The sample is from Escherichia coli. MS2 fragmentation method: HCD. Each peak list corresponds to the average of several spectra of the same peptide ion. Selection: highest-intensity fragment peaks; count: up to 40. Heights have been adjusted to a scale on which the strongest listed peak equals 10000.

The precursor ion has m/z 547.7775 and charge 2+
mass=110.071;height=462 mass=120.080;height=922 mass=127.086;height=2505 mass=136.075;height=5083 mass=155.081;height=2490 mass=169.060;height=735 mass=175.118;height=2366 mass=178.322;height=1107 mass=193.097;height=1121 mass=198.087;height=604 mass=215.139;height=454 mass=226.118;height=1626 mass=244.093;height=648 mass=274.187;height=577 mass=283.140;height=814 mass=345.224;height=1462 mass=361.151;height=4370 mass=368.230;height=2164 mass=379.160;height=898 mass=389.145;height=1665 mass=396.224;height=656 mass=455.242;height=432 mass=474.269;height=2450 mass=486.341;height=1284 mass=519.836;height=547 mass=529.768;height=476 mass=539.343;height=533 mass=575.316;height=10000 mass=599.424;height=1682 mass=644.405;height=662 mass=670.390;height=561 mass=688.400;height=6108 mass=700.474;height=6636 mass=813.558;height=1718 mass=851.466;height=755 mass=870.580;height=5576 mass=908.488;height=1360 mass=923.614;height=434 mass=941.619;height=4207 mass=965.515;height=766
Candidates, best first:
1) EGGYLTEAVR (prob. 99%)
Mods: none; Chemical formula: C47H75N13O17; Monoisotopic mass: 1093.5404 Da; Residues whose order the peaks leave open: none
Peak assignments: 136.08: imm(Y), 169.06: b2-H2O, 175.12: y1, 215.14: LT internal, 244.09: b3, 274.19: y2, 345.22: y3, 389.15: b4-H2O, 474.27: y4, 575.32: y5, 670.39: y6-H2O, 688.40: y6, 851.47: y7, 908.49: y8, 965.52: y9